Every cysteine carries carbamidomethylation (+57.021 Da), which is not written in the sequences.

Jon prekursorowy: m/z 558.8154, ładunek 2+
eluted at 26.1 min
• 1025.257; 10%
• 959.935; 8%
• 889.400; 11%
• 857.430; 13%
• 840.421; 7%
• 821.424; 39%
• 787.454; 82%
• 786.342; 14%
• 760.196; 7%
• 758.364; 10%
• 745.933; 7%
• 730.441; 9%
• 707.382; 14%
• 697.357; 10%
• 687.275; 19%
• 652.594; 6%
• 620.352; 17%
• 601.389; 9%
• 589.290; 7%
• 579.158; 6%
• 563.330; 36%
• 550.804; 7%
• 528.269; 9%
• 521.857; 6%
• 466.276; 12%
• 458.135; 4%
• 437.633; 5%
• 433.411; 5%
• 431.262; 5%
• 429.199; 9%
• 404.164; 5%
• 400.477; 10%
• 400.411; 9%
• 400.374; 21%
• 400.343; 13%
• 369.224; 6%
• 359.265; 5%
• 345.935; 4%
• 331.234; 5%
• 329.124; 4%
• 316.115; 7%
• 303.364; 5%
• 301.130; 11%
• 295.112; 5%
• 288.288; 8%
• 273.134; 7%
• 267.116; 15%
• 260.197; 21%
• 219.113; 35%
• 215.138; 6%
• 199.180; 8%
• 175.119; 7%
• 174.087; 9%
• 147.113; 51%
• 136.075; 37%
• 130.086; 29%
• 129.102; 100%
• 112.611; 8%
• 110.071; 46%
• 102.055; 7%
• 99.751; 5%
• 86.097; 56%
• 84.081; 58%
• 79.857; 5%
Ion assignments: 129.10 = y1-H2O, 787.45 = y7, 84.08 = immonium K-NH3, 86.10 = immonium L/I, 147.11 = y1, 130.09 = y1-NH3, 260.20 = y2, 857.43 = b8, 758.36 = b7, 601.39 = y5, 174.09 = a2, 730.44 = y6, 429.20 = int(GEEI), 102.06 = immonium E, 316.12 = int(GEE), 359.27 = y3
Call: NSKGEEIVLK (99%)
Modified residues: none; Calculated mass: 1115.6186 Da; Precursor mass error: -2.1 ppm; Bonds covered: 6 of 9; Observed mass: 1115.616 Da
Likely co-fragmented peptide: YMNSGPPPPR, charge 2, m/z 558.27; its peaks: 175.12 = y1, 295.11 = b2, 369.22 = y3, 466.28 = y4, 563.33 = y5, 620.35 = y6, 707.38 = y7, 821.42 = y8

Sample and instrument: Sampled organism(s): Schistosoma mansoni. The enzyme used for digestion was trypsin. MS used: Q Exactive HF.